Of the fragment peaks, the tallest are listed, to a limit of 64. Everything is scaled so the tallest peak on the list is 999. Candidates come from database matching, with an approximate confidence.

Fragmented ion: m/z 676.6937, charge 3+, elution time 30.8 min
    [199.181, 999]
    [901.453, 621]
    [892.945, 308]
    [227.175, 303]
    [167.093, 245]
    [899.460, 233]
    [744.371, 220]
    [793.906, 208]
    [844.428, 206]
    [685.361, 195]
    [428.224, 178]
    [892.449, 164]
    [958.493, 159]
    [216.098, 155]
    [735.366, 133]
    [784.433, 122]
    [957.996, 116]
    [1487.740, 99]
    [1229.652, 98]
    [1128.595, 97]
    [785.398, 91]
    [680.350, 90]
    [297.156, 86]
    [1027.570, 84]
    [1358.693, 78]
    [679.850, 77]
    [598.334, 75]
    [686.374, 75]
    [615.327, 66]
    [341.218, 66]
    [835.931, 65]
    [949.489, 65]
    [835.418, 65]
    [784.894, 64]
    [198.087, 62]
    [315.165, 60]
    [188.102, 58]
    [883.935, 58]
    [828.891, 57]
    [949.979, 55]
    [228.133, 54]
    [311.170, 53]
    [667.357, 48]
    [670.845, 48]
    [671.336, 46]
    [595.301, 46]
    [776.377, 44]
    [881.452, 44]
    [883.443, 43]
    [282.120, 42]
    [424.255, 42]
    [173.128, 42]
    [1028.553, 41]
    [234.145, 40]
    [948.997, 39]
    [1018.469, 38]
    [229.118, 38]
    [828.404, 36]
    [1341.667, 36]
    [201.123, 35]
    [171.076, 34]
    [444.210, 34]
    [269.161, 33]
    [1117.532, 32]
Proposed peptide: LLNTVEETTKDVSGLH(cam)SK (prob. 90%)
Calculated monoisotopic mass: 2027.0535 Da
From protein: Kinesin-like protein KIF11 (KIF11, P52732)
Protein positions: 499-516
Species: Homo sapiens
Measured neutral mass: 2027.059 Da
Order not fixed by the main ion series: V5-E6, T9-K10, S17-K18
Peak labels:
    [199.181, 999] = a(2)
    [901.453, 621] = y(16)(2+)
    [892.945, 308] = y(16)-17(2+)
    [227.175, 303] = b(2)
    [167.093, 245] = unassigned
    [899.460, 233] = y(8)
    [744.371, 220] = unassigned
    [793.906, 208] = y(14)(2+)
    [844.428, 206] = y(15)(2+)
    [685.361, 195] = y(6)
    [428.224, 178] = y(3)
    [892.449, 164] = y(16)-18(2+)
    [958.493, 159] = y(17)(2+) iso1
    [216.098, 155] = internal NT
    [735.366, 133] = unassigned
    [784.433, 122] = y(7)
    [957.996, 116] = y(17)(2+)
    [1487.740, 99] = b(14)
    [1229.652, 98] = y(11)
    [1128.595, 97] = y(10)
    [785.398, 91] = y(14)-17(2+)
    [680.350, 90] = y(12)(2+) iso1
    [297.156, 86] = internal NTV-18
    [1027.570, 84] = unassigned
    [1358.693, 78] = y(12)
    [679.850, 77] = y(12)(2+)
    [598.334, 75] = y(5)
    [686.374, 75] = unassigned
    [615.327, 66] = y(11)(2+)
    [341.218, 66] = b(3)
    [835.931, 65] = unassigned
    [949.489, 65] = y(17)-17(2+)
    [835.418, 65] = y(15)-18(2+)
    [784.894, 64] = y(14)-18(2+)
    [198.087, 62] = internal NT-18
    [315.165, 60] = internal NTV
    [188.102, 58] = internal NT-28
    [883.935, 58] = unassigned
    [828.891, 57] = unassigned
    [949.979, 55] = unassigned
    [228.133, 54] = internal LN
    [311.170, 53] = unassigned
    [667.357, 48] = y(6)-18
    [670.845, 48] = y(12)-18(2+)
    [671.336, 46] = y(12)-17(2+)
    [595.301, 46] = unassigned
    [776.377, 44] = unassigned
    [881.452, 44] = y(8)-18
    [883.443, 43] = b(8)-17
    [282.120, 42] = internal H(cam)S
    [424.255, 42] = b(4)-18
    [173.128, 42] = internal TV-28
    [1028.553, 41] = unassigned
    [234.145, 40] = y(2)
    [948.997, 39] = y(17)-18(2+)
    [1018.469, 38] = unassigned
    [229.118, 38] = internal VE
    [828.404, 36] = unassigned
    [1341.667, 36] = y(12)-17
    [201.123, 35] = internal TV
    [171.076, 34] = unassigned
    [444.210, 34] = internal NTVE
    [269.161, 33] = unassigned
    [1117.532, 32] = unassigned

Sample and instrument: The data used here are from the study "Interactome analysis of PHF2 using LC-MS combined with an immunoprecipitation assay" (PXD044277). Sample source (organism): Homo sapiens. The study seeks proteins that interact with the histone demethylase PHF2 in liver cancer cells. HepG2 cells expressing Flag/SBP-tagged PHF2 were lysed, and PHF2 complexes were pulled down with either anti-Flag or streptavidin affinity beads, then identified by LC-MS/MS. Proteins were digested with trypsin. Setup: Q Exactive, HCD.